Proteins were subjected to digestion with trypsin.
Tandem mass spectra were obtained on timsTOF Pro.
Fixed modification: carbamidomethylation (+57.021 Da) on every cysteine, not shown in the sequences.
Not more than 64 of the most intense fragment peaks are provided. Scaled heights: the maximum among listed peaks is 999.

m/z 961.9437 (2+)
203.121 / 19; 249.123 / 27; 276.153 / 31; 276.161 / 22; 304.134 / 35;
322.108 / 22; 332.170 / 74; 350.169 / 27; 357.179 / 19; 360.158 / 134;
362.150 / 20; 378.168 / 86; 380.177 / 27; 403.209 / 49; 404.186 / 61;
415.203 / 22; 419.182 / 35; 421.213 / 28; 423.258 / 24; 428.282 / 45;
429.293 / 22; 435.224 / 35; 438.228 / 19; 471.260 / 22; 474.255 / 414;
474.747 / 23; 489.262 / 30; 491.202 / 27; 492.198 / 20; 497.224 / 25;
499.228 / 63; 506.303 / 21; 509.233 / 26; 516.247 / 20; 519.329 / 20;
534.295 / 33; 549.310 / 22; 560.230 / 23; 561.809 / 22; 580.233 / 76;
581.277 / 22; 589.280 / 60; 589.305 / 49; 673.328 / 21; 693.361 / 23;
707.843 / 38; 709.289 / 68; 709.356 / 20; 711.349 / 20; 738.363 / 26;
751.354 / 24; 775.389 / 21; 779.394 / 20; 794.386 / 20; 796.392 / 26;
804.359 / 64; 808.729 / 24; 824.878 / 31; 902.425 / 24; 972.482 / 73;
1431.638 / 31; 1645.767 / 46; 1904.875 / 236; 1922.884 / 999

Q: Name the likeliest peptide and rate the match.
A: EFTMAEIEHFVDPTEK
How sure: secure

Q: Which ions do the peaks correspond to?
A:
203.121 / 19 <n/a>; 249.123 / 27 <a2>; 276.153 / 31 <y2>; 276.161 / 22 <n/a>; 304.134 / 35 <int. TMA>;
322.108 / 22 <n/a>; 332.170 / 74 <n/a>; 350.169 / 27 <a3>; 357.179 / 19 <n/a>; 360.158 / 134 <b3-H2O>;
362.150 / 20 <n/a>; 378.168 / 86 <b3>; 380.177 / 27 <n/a>; 403.209 / 49 <n/a>; 404.186 / 61 <n/a>;
415.203 / 22 <n/a>; 419.182 / 35 <n/a>; 421.213 / 28 <n/a>; 423.258 / 24 <n/a>; 428.282 / 45 <n/a>;
429.293 / 22 <n/a>; 435.224 / 35 <n/a>; 438.228 / 19 <n/a>; 471.260 / 22 <n/a>; 474.255 / 414 <y4>;
474.747 / 23 <n/a>; 489.262 / 30 <n/a>; 491.202 / 27 <b4-H2O>; 492.198 / 20 <n/a>; 497.224 / 25 <n/a>;
499.228 / 63 <int. HFVD>; 506.303 / 21 <n/a>; 509.233 / 26 <int. EIEH>; 516.247 / 20 <n/a>; 519.329 / 20 <n/a>;
534.295 / 33 <n/a>; 549.310 / 22 <n/a>; 560.230 / 23 <n/a>; 561.809 / 22 <n/a>; 580.233 / 76 <b5>;
581.277 / 22 <n/a>; 589.280 / 60 <y5>; 589.305 / 49 <n/a>; 673.328 / 21 <n/a>; 693.361 / 23 <n/a>;
707.843 / 38 <y12++>; 709.289 / 68 <b6>; 709.356 / 20 <n/a>; 711.349 / 20 <n/a>; 738.363 / 26 <n/a>;
751.354 / 24 <n/a>; 775.389 / 21 <n/a>; 779.394 / 20 <n/a>; 794.386 / 20 <n/a>; 796.392 / 26 <n/a>;
804.359 / 64 <b7-H2O>; 808.729 / 24 <n/a>; 824.878 / 31 <n/a>; 902.425 / 24 <n/a>; 972.482 / 73 <y8>;
1431.638 / 31 <b12-H2O>; 1645.767 / 46 <n/a>; 1904.875 / 236 <n/a>; 1922.884 / 999 <p>